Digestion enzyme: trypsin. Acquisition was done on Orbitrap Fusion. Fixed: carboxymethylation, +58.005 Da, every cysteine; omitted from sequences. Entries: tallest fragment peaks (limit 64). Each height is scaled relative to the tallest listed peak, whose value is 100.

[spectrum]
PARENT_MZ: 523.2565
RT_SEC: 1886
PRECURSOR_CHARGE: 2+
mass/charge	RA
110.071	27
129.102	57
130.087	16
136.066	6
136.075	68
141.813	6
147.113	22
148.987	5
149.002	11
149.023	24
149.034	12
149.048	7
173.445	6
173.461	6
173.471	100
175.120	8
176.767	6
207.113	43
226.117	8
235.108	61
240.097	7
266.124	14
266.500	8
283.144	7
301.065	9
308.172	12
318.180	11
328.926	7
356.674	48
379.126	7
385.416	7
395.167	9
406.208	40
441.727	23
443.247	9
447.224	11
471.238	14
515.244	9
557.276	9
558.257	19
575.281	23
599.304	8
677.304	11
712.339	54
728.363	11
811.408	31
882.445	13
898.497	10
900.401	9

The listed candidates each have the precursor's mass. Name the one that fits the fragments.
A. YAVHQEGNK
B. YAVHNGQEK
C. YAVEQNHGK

Answer: A

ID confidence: 99%
Fragment annotation:
- 147.11: y1
- 318.18: y3
- 447.22: y4
- 575.28: y5
- 712.34: y6
- 356.67: y6²⁺
- 811.41: y7
- 406.21: y7²⁺
- 882.45: y8
- 441.73: y8²⁺
- 235.11: b2
- 471.24: b4
- 599.30: b5
- 129.10: y1-H2O
- 130.09: y1-NH3
- 557.28: y5-H2O
- 558.26: y5-NH3
- 207.11: a2
- 266.12: HQ internal
- 308.17: AVH internal
- 395.17: HQE internal
- 110.07: immonium H
- 136.08: immonium Y